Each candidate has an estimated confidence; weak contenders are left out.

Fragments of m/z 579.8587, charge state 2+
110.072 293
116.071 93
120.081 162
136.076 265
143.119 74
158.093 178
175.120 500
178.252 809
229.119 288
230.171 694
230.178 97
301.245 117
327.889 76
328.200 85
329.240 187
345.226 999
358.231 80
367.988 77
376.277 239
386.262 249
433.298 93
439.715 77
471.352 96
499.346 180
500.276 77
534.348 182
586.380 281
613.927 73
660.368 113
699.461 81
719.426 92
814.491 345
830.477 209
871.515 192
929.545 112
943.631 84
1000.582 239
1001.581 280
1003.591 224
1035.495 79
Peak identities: 175.120 = y1, 345.226 = y3, 660.368 = y6, 830.477 = y8, 329.240 = b1, 386.262 = b2, 499.346 = b3, 586.380 = b4, 699.461 = b5, 814.491 = b6, 871.515 = b7, 158.093 = y1-NH3, 328.200 = y3-NH3, 301.245 = a1, 471.352 = a3, 229.119 = LD internal, 230.171 = whole tag
Possible identities:
#1 (tmt)-VGISLDGLR: very strong, 99%
Modifications: a TMT 6/10/11-plex tag on the N-terminus | Protein: Mycofactocin maturase MftC (Dhaf_3352, B8G2M0) | Residues: 139-147 | Organism: Desulfitobacterium hafniense | Termini: one end was not made by the enzyme

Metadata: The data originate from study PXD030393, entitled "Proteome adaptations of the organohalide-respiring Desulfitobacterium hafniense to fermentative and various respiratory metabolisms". The sample analysed here came from Desulfitobacterium hafniense DCB-2. Recorded for this sample: strain: DCB-2; material: cells; extract: OFF-Gel peptide fraction; fraction: 04. The proteins underwent trypsin digestion. Instrument = Orbitrap Fusion Lumos; fragmentation = HCD.